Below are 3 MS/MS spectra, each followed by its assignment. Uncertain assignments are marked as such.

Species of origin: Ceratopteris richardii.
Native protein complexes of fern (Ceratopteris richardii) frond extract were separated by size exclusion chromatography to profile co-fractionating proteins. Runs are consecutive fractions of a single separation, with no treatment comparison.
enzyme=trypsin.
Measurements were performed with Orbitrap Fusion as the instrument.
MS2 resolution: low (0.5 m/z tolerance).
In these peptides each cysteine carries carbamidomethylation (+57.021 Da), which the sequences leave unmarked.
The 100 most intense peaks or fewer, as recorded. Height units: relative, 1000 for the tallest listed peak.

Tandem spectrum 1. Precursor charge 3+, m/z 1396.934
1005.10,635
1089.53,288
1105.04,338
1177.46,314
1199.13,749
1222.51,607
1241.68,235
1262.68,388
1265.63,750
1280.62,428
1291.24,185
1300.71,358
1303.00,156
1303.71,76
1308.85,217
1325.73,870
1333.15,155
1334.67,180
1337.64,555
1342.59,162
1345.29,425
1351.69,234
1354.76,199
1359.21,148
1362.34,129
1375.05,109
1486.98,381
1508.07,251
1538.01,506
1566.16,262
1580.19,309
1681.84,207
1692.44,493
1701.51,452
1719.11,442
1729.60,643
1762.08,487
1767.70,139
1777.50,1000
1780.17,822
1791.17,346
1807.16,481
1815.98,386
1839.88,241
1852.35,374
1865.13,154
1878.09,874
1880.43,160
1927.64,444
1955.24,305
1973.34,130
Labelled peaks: no assignments
Rank 1: none found
Measured neutral mass: 4187.780 Da

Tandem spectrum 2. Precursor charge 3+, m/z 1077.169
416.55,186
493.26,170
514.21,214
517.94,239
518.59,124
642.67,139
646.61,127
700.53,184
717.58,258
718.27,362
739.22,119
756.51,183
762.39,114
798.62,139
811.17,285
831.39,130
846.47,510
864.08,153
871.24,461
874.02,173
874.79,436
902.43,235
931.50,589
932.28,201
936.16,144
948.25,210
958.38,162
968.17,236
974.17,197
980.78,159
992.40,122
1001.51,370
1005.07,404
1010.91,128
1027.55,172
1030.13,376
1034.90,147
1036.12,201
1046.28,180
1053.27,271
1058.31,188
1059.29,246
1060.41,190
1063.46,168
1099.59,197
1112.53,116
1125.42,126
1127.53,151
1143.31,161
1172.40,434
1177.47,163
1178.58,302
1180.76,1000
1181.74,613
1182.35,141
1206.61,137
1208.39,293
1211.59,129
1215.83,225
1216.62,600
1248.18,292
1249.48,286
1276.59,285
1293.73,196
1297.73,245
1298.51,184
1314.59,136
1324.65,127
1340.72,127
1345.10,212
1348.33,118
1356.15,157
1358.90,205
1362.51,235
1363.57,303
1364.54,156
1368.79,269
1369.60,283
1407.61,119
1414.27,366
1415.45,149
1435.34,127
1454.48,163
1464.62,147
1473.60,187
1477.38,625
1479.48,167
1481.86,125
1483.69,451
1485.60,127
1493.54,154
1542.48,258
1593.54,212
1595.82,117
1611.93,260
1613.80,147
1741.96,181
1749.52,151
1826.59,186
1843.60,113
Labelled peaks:
- y7, 846.47
- y10, 1177.47
- y12, 1362.51
- y15^2, 874.79
- y16^2, 931.50
- y22^2, 1215.83
- y26^2, 1464.62
- b8, 871.24
- b12, 1297.73
- b13, 1368.79
- b14, 1481.86
- b27^2, 1477.38
- b28^2, 1542.48
- y13-H2O, 1473.60
- b13 iso1, 1369.60
Rank 1: TAELQEQAPESLALEQENADDTEAELQEK [strong]
Mods: none
Elemental formula: C133H213N35O58
Source protein: Uncharacterized protein (KP509_34G055000, A0A8T2QK62)
Residues: 3872-3900
Organism: Ceratopteris richardii
Measured neutral mass: 3228.485 Da

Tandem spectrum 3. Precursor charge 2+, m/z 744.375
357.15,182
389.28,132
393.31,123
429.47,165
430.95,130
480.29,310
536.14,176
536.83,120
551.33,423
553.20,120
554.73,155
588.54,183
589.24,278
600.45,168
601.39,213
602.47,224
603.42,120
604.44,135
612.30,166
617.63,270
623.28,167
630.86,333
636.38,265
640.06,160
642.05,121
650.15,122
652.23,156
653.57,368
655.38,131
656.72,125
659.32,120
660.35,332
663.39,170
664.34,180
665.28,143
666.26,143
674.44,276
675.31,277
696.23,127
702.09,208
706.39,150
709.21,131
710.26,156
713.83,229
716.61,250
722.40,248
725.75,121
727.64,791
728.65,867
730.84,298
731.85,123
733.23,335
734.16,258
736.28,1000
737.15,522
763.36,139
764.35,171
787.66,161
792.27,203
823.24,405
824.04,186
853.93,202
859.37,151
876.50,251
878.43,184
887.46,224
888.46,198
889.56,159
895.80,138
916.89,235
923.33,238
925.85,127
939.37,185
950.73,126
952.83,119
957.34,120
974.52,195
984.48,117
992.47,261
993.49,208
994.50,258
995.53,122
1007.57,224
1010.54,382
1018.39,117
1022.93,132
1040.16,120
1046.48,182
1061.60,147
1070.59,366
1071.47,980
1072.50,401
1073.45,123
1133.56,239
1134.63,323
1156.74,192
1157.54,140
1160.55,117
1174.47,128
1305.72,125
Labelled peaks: no assignments
Rank 1: not identified
Measured neutral mass: 1486.735 Da